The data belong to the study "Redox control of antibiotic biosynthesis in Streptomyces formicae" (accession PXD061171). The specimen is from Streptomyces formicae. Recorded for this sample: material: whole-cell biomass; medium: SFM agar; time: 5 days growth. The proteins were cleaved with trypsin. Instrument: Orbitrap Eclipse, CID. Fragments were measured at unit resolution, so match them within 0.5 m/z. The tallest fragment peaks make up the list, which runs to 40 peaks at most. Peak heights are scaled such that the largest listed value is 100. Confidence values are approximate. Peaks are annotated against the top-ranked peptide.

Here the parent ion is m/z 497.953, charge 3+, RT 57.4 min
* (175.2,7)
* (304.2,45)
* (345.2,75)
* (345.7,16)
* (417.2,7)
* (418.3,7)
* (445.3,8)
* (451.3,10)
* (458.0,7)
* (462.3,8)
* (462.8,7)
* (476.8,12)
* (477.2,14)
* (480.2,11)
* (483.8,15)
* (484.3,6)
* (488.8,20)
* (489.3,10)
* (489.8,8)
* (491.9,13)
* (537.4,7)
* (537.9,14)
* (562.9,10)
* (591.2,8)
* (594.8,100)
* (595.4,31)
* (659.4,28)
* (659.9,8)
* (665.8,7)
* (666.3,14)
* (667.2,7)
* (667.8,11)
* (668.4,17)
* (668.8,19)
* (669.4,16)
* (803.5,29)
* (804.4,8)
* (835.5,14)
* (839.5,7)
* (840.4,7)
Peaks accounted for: y1 +R 175.2; y2 +E 304.2; y5 +SAE 591.2; y7 +VL 803.5; b3²⁺ +[TMTpro]-RID 345.2; b8²⁺ 594.8; b9²⁺ +E 659.4; y7 isotope 804.4
Rank 1: [TMTpro]-RIDVLSAEER [90%]
Modifications: a TMTpro tag on the N-terminus
Explained intensity: 45%
From protein: Siderophore biosynthesis non-ribosomal peptide synthetase modules, Bacillibactin synthetase component F (KY5_0656c, A0A291Q2H8)
Position in protein: 1495-1504
Neutral mass: 1490.837 Da